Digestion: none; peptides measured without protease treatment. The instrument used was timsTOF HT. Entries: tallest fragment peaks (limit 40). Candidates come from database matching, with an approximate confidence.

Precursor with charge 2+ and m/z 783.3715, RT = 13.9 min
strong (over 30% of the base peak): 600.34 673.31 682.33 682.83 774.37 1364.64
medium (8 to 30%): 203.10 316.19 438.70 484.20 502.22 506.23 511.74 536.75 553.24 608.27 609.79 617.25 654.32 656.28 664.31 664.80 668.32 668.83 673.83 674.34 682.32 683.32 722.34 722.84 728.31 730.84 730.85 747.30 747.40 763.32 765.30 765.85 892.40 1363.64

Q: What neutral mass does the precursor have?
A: 1564.728 Da, found by subtracting 1.00728 from the m/z and multiplying the difference by 2.

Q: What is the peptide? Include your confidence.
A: EEKDDFKQETLPS
P(correct): 0.99
Other possibilities: none

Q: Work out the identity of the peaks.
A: 774.37 -> precursor-H2O++, 673.31 -> b11-H2O++, 1364.64 -> b11 13C, 203.10 -> y2, 674.34 -> y6, 1363.64 -> b11, 654.32 -> y11++, 502.22 -> b4, 730.85 -> b12++, 506.23 -> int(KDDF), 617.25 -> b5, 316.19 -> y3, 892.40 -> b7, 484.20 -> b4-H2O, 682.32 -> b11++, 747.30 -> b6-NH3, 722.34 -> b12-NH3++

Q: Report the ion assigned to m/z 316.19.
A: The peak at m/z 316.19 is assigned to y3, which represents the last 3 residues (LPS), charge 1+.

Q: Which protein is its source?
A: Osteopontin (Spp1, P10923), residues 63 to 75.